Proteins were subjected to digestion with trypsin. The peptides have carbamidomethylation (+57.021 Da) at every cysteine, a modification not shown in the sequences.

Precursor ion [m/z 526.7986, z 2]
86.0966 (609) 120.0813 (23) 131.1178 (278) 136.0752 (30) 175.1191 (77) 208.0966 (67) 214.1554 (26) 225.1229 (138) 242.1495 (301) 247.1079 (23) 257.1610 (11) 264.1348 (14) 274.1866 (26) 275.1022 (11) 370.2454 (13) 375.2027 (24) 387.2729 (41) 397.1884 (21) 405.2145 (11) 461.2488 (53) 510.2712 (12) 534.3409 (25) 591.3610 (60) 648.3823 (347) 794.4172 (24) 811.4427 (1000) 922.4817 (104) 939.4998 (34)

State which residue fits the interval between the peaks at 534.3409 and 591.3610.
The spacing of 57.0201 matches glycine (G), whose residue mass is 57.0215.

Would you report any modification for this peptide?
The answer is no.

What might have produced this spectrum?
1. LQYGGFLVR, 0.99

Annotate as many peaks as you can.
y1 +R = 175.1191; y2 +V = 274.1866; y3 +L = 387.2729; y4 +F = 534.3409; y5 +G = 591.3610; y6 +G = 648.3823; y7 +Y = 811.4427; y8 +Q = 939.4998; b2 +LQ = 242.1495; b3 +Y = 405.2145; y2-NH3 = 257.1610; y3-NH3 = 370.2454; y7-NH3 = 794.4172; y8-NH3 = 922.4817; b2-NH3 = 225.1229; a2 = 214.1554; internal GGFL = 375.2027; imm. L/I = 86.0966; imm. F = 120.0813; imm. Y = 136.0752